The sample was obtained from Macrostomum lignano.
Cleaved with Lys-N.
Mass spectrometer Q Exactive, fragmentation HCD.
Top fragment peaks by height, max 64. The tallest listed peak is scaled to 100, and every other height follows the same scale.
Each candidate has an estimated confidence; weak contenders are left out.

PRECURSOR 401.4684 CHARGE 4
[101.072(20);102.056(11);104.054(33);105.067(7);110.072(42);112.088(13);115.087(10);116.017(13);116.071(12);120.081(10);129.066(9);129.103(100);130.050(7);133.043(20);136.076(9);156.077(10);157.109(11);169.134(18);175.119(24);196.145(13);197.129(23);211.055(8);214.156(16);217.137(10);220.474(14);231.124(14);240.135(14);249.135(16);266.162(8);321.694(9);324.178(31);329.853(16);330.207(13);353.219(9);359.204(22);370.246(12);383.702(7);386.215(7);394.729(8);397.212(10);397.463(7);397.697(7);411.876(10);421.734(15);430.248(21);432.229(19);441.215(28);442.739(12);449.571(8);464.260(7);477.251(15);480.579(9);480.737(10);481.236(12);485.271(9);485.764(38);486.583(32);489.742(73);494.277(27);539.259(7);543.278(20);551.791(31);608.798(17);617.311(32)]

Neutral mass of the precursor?
Neutral mass = 4 × (m/z − 1.00728) = 1601.844 Da.

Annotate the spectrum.
imm Q (101.072), imm E (102.056), imm M (104.054), imm R-17 (112.088), y(1)-18 (157.109), y(1) (175.119), y(5)^3+ (220.474), b(2)-17 (240.135), y(5)-17^2+ (321.694), y(8)^3+ (329.853), y(5)^2+ (330.207), b(3)-17 (353.219), b(3) (370.246), y(6)-17^2+ (386.215), y(6)^2+ (394.729), p-17^4+ (397.212), p-17^4+ 13C (397.463), y(10)^3+ (411.876), y(7)-17^2+ (421.734), y(7)^2+ (430.248), y(11)^3+ (449.571), y(8)-18^2+ (485.271), y(8)-17^2+ (485.764), y(8)^2+ (494.277), y(9)-17^2+ (543.278), y(9)^2+ (551.791), y(10)-17^2+ (608.798), y(10)^2+ (617.311)

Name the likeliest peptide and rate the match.
KQLMDQAEARRTR
Match confidence: 99%

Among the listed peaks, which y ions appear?
y1, y5, y6, y7, y8, y9, y10 and y11.

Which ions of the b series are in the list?
b3.

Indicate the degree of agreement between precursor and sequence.
The calculated m/z equals 401.4678; accordingly, the error equals +1.5 ppm.

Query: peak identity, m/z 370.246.
The peak at m/z 370.246 is b(3): the first 3 residues (KQL), charge 1+.